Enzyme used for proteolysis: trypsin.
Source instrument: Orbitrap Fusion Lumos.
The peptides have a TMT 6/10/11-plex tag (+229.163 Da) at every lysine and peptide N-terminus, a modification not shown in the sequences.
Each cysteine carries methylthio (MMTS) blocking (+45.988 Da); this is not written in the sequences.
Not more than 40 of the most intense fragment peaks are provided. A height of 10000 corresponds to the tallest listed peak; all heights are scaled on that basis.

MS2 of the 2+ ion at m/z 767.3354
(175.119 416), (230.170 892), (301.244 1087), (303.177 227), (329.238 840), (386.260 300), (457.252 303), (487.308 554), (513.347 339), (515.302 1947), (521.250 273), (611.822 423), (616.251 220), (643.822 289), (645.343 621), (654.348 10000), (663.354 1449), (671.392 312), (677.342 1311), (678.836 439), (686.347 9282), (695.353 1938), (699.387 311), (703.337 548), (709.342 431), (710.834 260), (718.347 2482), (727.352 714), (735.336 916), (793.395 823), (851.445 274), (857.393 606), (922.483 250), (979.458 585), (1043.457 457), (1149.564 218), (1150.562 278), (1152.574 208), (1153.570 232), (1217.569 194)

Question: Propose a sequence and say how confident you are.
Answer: VGEPSM[Oxidation]S[Phospho]AM[Oxidation]QR (90%); or VGEPS[Phospho]M[Oxidation]SAM[Oxidation]QR (5%)
These differ only in where the modification sits.

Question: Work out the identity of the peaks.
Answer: {"y1": 175.119, "whole tag": 230.170, "a1": 301.244, "y2": 303.177, "b1": 329.238, "b2": 386.260, "y4-64": 457.252, "a3": 487.308, "b3": 515.302, "y4": 521.250, "a5": 671.392, "b5": 699.387, "precursor-98^2+": 718.347, "precursor-64^2+": 735.336}